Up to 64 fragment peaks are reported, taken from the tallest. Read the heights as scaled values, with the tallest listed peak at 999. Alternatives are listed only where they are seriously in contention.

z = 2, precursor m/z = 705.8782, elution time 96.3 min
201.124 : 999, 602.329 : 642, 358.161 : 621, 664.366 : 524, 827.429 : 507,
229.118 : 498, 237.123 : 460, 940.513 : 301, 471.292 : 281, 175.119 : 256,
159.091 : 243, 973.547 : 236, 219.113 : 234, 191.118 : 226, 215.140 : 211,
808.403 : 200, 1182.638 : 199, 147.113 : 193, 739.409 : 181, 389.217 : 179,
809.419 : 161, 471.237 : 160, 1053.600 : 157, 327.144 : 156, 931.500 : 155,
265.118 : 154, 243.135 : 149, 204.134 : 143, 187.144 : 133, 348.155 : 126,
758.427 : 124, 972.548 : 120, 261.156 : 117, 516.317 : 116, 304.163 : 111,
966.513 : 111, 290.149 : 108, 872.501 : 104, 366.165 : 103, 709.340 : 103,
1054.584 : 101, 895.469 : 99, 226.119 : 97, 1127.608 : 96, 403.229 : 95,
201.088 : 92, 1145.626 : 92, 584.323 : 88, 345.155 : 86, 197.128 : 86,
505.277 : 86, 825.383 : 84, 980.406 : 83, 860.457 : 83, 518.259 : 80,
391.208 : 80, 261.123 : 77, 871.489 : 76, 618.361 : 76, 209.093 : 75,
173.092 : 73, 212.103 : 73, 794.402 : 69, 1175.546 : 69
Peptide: DIELLYPYKEK
Conf.: 0.99
Calculated monoisotopic mass: 1409.7442 Da | Explained intensity: 38% | Backbone bonds with an ion: 6 of 10 | Source protein: Epoxide hydrolase 1 (Ephx1, P07687) | Protein positions: 278-288 | Precursor neutral mass: 1409.742 Da | Order not shown by the fragments: D1-I2, P7-E10
Labelled peaks: {"y1": 147.11, "a2": 201.12, "b2": 229.12, "b3": 358.16, "int. PYK": 389.22, "int. PYKE": 518.26, "b5": 584.32, "y5": 664.37, "y6-H2O": 809.42, "y6": 827.43, "y7": 940.51, "y8": 1053.60, "y9": 1182.64}
Probable second peptide in the scan: AFAM(ox)TNQILVER (2+), giving y1 175.12, b2 219.11, b3 290.15, y2 304.16, y3 403.23, y4 516.32, y8 972.55

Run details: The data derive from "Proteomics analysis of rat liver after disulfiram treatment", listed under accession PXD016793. The sample was sourced from Rattus norvegicus. Sample conditions: strain: Sprague-Dawley; material: liver; treatment: disulfiram; dose: 100 mg/kg body weight; medium: standard diet; time: 12 weeks. Digestion was done with trypsin. Fragmentation by HCD; spectra measured on Q Exactive.